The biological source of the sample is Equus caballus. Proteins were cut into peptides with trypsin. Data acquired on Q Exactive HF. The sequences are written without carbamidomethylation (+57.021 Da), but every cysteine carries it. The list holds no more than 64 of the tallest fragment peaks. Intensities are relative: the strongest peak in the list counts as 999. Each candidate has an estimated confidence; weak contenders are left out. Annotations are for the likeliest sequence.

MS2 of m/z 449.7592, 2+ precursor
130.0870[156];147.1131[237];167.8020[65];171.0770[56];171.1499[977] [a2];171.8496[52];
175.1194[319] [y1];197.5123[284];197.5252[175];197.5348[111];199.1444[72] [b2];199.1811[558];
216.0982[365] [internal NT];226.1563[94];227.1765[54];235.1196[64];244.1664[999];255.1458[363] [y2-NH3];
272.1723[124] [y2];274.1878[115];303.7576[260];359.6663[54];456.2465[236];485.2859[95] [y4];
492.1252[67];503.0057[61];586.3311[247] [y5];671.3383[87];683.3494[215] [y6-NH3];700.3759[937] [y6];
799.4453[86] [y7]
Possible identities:
  VVNTNVPR (almost certain, 99%)
Modified residues: none; Precursor error: +0.7 ppm; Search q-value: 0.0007; Protein match: Macrophage migration inhibitory factor (MIF, F6S243); Residues: 5-12; Observed mass: 897.504 Da; Residues whose order the peaks leave open: N5-V6